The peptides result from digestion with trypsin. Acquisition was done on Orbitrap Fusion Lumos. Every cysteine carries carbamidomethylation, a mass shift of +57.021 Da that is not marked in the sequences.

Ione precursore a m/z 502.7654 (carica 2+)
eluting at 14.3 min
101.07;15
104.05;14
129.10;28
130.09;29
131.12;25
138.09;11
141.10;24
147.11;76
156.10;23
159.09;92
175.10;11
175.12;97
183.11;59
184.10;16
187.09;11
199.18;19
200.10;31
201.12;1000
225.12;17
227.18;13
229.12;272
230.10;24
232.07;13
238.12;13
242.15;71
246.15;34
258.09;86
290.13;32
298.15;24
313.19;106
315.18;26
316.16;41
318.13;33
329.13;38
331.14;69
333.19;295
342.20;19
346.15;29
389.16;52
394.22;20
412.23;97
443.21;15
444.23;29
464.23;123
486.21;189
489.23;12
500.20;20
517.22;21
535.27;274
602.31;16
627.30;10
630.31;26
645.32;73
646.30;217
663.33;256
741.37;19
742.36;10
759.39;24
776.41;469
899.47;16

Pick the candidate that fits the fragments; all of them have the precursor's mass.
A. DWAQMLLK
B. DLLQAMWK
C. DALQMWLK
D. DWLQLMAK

DLLQAMWK, labeled B. Matched b and y ions per candidate: 1 for A, 8 for B, 1 for C and 1 for D.

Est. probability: 99%
Assignments:
201.12: a2+
776.41: y6+
333.19: y2+
535.27: y4+
229.12: b2+
663.33: y5+
646.30: y5-NH3+
464.23: y3+
313.19: internal-LQA
159.09: imm. W
147.11: y1+
242.15: internal-LQ
331.14: internal-QAM
316.16: y2-NH3+
318.13: internal-MW
290.13: internal-MW-CO
200.10: internal-QA
130.09: y1-NH3+
444.23: internal-LQAM
129.10: y1-H2O+
315.18: y2-H2O+
759.39: y6-NH3+
517.22: internal-QAMW
199.18: internal-LL-CO
342.20: b3+
101.07: imm. Q
104.05: imm. M
227.18: internal-LL